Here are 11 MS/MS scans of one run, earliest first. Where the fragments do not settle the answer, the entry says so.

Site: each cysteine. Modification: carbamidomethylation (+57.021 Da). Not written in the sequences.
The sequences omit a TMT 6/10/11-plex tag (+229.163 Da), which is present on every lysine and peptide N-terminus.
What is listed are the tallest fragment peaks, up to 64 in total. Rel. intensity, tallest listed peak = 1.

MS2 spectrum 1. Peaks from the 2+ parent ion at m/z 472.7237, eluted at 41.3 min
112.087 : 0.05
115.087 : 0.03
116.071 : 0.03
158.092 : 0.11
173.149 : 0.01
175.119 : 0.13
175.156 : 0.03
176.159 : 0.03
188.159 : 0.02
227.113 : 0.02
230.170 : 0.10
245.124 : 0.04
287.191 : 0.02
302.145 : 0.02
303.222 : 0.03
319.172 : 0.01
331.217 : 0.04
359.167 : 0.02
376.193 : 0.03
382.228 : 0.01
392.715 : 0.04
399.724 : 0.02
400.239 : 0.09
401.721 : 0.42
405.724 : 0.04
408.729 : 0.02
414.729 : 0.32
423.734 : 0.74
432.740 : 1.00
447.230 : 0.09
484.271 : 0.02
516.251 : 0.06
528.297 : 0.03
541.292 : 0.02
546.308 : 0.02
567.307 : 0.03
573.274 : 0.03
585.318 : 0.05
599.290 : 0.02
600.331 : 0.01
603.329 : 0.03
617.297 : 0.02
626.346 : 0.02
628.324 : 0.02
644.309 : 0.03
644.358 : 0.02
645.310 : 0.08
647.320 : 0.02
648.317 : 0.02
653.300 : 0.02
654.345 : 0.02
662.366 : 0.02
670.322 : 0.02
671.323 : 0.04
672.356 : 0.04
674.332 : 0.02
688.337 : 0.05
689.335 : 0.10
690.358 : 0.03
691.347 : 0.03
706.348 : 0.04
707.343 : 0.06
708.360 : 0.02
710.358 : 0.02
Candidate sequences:
* TS[+79.9663]AGGSR [98%]
Elemental formula: C31[13C]4H63N11[15N]O16P; Error: +0.1 ppm; Backbone bonds with an ion: 5 of 6; Organism: Chlamydomonas reinhardtii; Order not shown by the fragments: G5-S6
Explained peaks: 423.73 -> p-H3PO4 2+, 175.12 -> y(1), 158.09 -> y(1)-NH3, 230.17 -> tag ion, 400.24 -> b(2)-H3PO4, 447.23 -> y(5), 516.25 -> y(6)-H3PO4, 585.32 -> b(5)-H3PO4, 112.09 -> immonium R-NH3, 672.36 -> b(6)-H3PO4, 245.12 -> y(2)-NH3, 331.22 -> b(1), 303.22 -> a(1), 376.19 -> y(4), 528.30 -> b(4)-H3PO4, 302.15 -> y(3)-NH3, 359.17 -> y(4)-NH3, 319.17 -> y(3)

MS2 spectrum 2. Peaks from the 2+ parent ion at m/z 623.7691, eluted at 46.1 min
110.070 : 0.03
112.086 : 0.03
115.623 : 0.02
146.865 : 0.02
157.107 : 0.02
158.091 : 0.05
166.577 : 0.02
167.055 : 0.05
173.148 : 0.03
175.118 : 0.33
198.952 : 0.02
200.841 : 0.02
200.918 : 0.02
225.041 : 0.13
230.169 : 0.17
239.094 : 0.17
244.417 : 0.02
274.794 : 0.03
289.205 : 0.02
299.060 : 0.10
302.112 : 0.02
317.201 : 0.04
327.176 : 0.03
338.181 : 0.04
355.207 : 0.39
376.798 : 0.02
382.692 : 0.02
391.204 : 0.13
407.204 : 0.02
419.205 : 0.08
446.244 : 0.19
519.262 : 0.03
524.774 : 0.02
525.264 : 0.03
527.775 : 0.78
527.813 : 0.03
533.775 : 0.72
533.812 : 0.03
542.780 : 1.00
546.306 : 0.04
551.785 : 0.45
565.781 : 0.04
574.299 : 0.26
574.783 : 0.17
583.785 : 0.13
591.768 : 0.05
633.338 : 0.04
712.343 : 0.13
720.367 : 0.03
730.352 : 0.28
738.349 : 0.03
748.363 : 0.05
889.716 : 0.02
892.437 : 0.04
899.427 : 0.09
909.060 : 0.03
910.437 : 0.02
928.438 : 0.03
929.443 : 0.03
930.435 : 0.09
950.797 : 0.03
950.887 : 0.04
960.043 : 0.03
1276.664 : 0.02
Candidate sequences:
* SEQSS[+79.9663]PM[+15.9949]R [35%]
* SEQS[+79.9663]SPM[+15.9949]R [5%]
Localization is not certain.
Explained peaks (best match): 355.21 -> y(3)-CH4SO, 175.12 -> y(1), 730.35 -> b(5)-H3PO4, 574.30 -> b(3), 446.24 -> b(2), 230.17 -> tag ion, 574.78 -> p-H3PO4 2+, 419.21 -> y(3), 158.09 -> y(1)-NH3, 591.77 -> p-CH4SO 2+, 546.31 -> a(3), 317.20 -> b(1), 112.09 -> immonium R-NH3, 157.11 -> y(1)-H2O, 289.21 -> a(1)

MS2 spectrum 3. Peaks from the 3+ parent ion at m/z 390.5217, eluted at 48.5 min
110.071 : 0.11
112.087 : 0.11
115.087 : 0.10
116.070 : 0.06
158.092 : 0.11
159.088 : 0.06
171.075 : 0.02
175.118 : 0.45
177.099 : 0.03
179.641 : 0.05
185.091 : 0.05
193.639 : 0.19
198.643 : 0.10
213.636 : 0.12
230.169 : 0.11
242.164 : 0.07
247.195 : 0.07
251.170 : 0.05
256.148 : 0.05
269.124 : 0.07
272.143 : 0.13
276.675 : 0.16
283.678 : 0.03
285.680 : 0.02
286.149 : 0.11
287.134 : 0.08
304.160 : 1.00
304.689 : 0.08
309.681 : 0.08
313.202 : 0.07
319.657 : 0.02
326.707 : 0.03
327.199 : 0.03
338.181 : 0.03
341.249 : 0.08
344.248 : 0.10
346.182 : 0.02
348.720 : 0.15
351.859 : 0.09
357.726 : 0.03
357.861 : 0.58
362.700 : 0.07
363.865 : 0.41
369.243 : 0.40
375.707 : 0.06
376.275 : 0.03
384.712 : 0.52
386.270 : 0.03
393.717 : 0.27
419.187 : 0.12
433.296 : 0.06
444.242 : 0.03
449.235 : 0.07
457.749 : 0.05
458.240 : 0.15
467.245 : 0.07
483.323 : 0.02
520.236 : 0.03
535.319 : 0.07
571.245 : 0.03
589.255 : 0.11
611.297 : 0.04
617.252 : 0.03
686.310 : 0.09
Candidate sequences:
* RPS[+79.9663]TDER [80%]
Explained peaks: 304.16 -> y(2), 357.86 -> p-H3PO4 3+, 384.71 -> b(5)-H3PO4 2+, 175.12 -> y(1), 193.64 -> b(1) 2+, 276.68 -> b(3)-H3PO4 2+, 419.19 -> y(3), 230.17 -> tag ion, 286.15 -> y(2)-H2O, 112.09 -> immonium R-NH3, 589.26 -> y(5)-H3PO4, 158.09 -> y(1)-NH3, 686.31 -> y(6)-H3PO4, 287.13 -> y(2)-NH3, 242.16 -> b(2) 2+, 449.24 -> b(6)-H3PO4 2+, 520.24 -> y(4), 327.20 -> b(4)-H3PO4 2+, 386.27 -> b(1), 483.32 -> b(2)

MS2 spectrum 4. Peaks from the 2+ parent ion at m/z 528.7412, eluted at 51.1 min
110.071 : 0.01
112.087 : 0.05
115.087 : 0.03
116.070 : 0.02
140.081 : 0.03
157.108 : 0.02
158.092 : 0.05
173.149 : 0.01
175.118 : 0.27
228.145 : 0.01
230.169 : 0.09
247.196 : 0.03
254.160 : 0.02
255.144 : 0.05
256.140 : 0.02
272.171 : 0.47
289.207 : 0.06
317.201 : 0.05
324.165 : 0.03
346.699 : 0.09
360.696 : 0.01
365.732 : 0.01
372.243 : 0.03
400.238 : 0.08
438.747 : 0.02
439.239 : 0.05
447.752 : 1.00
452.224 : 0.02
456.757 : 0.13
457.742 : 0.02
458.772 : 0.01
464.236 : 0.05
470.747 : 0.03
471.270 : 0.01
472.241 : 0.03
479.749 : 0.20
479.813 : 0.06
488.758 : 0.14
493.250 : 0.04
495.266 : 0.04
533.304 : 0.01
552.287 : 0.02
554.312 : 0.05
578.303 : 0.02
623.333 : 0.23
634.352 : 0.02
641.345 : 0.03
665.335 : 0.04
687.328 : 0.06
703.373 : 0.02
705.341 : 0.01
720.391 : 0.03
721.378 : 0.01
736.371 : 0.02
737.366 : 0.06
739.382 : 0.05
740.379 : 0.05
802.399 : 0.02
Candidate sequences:
* SM[+15.9949]PGS[+79.9663]PR [60%]
Explained peaks: 272.17 -> y(2), 175.12 -> y(1), 479.75 -> p-H3PO4 2+, 230.17 -> tag ion, 400.24 -> b(2)-CH4SO, 687.33 -> b(5)-H3PO4, 289.21 -> a(1), 554.31 -> b(4)-CH4SO, 317.20 -> b(1), 255.14 -> y(2)-NH3, 158.09 -> y(1)-NH3, 112.09 -> immonium R-NH3, 464.24 -> b(2), 495.27 -> y(5)-H3PO4, 254.16 -> y(2)-H2O, 157.11 -> y(1)-H2O, 533.30 -> a(3)

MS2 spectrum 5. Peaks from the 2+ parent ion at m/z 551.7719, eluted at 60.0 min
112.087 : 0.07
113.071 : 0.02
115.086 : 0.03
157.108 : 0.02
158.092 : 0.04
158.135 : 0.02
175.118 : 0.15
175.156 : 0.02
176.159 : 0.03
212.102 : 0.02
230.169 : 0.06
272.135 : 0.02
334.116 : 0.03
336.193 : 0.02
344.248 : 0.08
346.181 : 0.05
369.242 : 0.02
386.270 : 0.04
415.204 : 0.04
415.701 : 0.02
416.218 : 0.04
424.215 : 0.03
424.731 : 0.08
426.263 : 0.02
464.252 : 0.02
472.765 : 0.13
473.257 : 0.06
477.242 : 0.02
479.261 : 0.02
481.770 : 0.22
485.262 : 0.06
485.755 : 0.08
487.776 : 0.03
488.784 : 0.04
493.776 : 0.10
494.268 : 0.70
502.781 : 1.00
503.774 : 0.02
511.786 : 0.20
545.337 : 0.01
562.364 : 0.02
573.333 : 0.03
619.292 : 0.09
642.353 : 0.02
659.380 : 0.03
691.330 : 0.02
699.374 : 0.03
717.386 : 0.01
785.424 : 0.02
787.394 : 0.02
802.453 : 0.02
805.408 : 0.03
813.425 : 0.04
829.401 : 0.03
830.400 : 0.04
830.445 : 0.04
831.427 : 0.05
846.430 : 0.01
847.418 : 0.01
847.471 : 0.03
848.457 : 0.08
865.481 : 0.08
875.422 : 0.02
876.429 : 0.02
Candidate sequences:
* RGFS[+79.9663]GNR [60%]
Explained peaks: 502.78 -> p-H3PO4 2+, 175.12 -> y(1), 619.29 -> y(6)-H3PO4, 112.09 -> immonium R-NH3, 230.17 -> tag ion, 346.18 -> y(3), 415.20 -> y(4)-H3PO4, 386.27 -> b(1), 830.45 -> b(6)-H3PO4, 158.09 -> y(1)-NH3, 659.38 -> b(4)-H3PO4, 573.33 -> b(3)-NH3, 157.11 -> y(1)-H2O, 272.14 -> y(2)-NH3, 562.36 -> a(3), 426.26 -> b(2)-NH3

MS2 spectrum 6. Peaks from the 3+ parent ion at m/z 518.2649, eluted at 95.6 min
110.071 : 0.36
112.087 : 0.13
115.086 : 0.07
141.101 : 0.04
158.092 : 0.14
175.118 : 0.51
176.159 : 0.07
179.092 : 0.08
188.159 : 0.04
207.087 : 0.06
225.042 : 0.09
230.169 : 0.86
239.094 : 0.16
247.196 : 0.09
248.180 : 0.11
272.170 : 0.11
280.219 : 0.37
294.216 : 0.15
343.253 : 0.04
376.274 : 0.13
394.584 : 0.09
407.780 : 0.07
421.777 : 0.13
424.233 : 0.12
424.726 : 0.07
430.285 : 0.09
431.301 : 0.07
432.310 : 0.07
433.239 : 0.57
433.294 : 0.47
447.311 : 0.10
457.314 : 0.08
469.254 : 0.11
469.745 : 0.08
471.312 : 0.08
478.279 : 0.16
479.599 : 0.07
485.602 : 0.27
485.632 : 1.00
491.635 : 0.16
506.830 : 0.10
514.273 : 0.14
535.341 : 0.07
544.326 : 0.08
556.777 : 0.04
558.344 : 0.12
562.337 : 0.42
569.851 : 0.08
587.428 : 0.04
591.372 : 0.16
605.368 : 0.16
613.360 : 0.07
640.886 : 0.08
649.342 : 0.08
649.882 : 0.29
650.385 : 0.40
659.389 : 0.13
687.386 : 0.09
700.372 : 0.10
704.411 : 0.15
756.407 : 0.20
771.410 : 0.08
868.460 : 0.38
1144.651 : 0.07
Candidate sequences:
* LSQES[+79.9663]HEGK [98%]
Elemental formula: C57[13C]8H108N15[15N]2O24P; Error: +1.9 ppm; Backbone bonds with an ion: 7 of 8; Organism: Chlamydomonas reinhardtii; Order not shown by the fragments: S5-H6
Explained peaks: 230.17 -> tag ion, 433.29 -> y(2), 562.34 -> y(3), 110.07 -> immonium H, 485.60 -> p-H3PO4 3+, 756.41 -> b(5)-H3PO4, 376.27 -> y(1), 659.39 -> a(4), 558.34 -> b(3), 687.39 -> b(4), 430.29 -> b(2), 544.33 -> y(3)-H2O, 556.78 -> y(8)-H3PO4 2+, 343.25 -> b(1)

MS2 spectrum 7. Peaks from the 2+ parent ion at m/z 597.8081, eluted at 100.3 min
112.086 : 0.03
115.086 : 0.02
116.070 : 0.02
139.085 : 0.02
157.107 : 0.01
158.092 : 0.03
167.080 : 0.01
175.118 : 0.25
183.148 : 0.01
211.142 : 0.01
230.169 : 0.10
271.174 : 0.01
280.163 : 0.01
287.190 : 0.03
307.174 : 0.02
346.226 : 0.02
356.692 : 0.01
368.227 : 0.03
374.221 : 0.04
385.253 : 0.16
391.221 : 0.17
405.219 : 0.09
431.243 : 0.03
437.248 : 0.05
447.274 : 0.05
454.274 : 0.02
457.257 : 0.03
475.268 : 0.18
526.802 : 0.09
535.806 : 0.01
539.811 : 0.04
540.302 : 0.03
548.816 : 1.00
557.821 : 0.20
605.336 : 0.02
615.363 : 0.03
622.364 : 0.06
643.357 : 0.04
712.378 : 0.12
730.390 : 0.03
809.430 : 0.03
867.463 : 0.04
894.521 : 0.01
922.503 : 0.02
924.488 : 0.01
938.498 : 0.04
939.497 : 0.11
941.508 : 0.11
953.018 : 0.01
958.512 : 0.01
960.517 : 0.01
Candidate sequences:
* GSTPAS[+79.9663]PLR [95%]
Elemental formula: C45[13C]4H85N13[15N]O18P; Error: +0.7 ppm; Backbone bonds with an ion: 6 of 8; Organism: Chlamydomonas reinhardtii; Order not shown by the fragments: P4-A5, P7-L8
Explained peaks: 548.82 -> p-H3PO4 2+, 175.12 -> y(1), 475.27 -> b(3), 385.25 -> y(3), 712.38 -> b(6)-H3PO4, 230.17 -> tag ion, 622.36 -> y(6)-H3PO4, 447.27 -> a(3), 374.22 -> b(2), 643.36 -> b(5), 615.36 -> a(5), 112.09 -> immonium R-NH3, 809.43 -> b(7)-H3PO4, 368.23 -> y(3)-NH3, 287.19 -> b(1), 158.09 -> y(1)-NH3, 457.26 -> b(3)-H2O, 346.23 -> a(2), 454.27 -> y(4)-H3PO4, 211.14 -> PL internal, 183.15 -> PL-CO internal, 157.11 -> y(1)-H2O, 271.17 -> y(2)-NH3

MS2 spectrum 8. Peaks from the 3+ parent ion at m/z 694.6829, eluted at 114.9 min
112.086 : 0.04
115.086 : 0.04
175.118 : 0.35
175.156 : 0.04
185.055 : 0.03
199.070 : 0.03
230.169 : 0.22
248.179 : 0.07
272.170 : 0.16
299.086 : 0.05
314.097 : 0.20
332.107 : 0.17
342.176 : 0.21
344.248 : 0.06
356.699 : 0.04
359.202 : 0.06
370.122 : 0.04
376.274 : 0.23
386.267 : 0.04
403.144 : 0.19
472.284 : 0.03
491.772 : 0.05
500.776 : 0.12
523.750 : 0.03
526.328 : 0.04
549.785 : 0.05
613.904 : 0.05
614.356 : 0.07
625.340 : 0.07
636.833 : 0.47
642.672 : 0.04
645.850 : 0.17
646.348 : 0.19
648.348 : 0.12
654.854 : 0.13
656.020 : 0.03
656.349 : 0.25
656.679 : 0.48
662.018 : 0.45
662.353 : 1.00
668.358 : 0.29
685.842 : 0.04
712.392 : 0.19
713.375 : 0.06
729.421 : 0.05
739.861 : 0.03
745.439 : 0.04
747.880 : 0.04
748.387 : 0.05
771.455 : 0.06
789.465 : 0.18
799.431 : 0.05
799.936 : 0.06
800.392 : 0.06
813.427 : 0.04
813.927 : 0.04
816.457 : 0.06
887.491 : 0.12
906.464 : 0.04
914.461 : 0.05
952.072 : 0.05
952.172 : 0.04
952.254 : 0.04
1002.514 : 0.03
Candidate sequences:
* RAS[+79.9663]ADGGRDASGLSLPSR [99%]
Elemental formula: C78[13C]4H142N28[15N]O32P; Error: +2.4 ppm; Backbone bonds with an ion: 9 of 17; Organism: Chlamydomonas reinhardtii; Order not shown by the fragments: A2-D5, G6-R8, G12-S14, P16-S17
Explained peaks: 662.35 -> p-H3PO4 3+ isotope, 636.83 -> y(13) 2+, 662.02 -> p-H3PO4 3+, 175.12 -> y(1), 230.17 -> tag ion, 342.18 -> y(3)-NH3, 712.39 -> b(5)-H3PO4, 887.49 -> y(9), 713.38 -> b(13)-H3PO4 2+, 816.46 -> y(8), 359.20 -> y(3), 729.42 -> y(7), 799.43 -> y(8)-NH3, 491.77 -> b(8)-H3PO4 2+, 112.09 -> immonium R-NH3, 813.93 -> b(15)-H3PO4 2+ isotope, 356.70 -> b(5)-H3PO4 2+, 526.33 -> b(3)-H3PO4, 386.27 -> b(1), 813.43 -> b(15)-H3PO4 2+, 1002.51 -> y(10), 472.28 -> y(4)

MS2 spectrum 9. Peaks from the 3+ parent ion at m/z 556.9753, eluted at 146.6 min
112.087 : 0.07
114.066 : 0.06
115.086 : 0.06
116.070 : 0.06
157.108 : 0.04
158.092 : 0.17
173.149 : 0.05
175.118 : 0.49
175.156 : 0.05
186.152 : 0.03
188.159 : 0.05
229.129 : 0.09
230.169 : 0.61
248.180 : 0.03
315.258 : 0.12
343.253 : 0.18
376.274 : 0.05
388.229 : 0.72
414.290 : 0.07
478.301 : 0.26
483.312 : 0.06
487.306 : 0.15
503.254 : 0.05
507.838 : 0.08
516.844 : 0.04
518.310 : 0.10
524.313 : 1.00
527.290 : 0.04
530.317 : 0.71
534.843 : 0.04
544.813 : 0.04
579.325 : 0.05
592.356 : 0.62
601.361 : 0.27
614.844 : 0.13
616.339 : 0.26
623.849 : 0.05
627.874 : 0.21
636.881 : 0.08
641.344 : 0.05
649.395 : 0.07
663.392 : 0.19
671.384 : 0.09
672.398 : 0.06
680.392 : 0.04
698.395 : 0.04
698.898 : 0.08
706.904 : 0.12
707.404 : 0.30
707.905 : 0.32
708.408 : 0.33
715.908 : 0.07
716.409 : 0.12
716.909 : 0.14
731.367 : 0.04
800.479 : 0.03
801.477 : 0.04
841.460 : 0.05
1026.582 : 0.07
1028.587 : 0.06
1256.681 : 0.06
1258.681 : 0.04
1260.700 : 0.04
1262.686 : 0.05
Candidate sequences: no peptide assigned

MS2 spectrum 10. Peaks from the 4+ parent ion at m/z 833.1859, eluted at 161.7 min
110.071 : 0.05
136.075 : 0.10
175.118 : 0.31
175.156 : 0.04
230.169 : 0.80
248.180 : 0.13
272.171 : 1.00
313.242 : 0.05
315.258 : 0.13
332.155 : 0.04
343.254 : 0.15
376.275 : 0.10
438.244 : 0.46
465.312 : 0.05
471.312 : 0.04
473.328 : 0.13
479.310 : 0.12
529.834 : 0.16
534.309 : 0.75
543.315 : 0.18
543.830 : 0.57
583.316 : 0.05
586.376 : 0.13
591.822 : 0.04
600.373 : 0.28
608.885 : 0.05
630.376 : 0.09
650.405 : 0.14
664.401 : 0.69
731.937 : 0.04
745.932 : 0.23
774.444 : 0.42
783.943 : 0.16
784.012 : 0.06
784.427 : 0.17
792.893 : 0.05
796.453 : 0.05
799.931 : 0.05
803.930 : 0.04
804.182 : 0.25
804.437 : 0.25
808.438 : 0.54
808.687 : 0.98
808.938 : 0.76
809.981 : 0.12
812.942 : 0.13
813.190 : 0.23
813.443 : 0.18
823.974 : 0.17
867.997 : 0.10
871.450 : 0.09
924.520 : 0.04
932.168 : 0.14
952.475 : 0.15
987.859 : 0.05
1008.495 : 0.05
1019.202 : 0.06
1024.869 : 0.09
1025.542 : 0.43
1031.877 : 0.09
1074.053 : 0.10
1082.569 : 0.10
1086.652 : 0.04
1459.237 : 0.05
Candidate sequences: no reliable match

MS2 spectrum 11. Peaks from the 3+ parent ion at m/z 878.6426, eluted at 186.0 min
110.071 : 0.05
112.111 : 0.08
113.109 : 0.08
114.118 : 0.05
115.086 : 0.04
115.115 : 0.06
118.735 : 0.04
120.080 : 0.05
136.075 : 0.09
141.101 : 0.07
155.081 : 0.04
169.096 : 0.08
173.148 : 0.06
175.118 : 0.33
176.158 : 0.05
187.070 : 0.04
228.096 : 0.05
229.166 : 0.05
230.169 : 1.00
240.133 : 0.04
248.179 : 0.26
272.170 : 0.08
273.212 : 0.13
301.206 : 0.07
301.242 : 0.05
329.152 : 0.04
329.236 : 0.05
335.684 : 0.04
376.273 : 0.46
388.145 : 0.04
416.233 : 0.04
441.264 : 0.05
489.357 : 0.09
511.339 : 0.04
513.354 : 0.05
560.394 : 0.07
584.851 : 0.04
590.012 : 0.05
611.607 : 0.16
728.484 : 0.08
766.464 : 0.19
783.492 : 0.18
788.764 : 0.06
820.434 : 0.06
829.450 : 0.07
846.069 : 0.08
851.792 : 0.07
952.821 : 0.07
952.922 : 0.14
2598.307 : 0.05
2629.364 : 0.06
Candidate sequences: not identified

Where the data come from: Derived from Chlamydomonas reinhardtii. Recorded for this sample: method: TMT 6-plex, Q Exactive Plus. Peptides were produced with trypsin as the protease. Ions fragmented via HCD.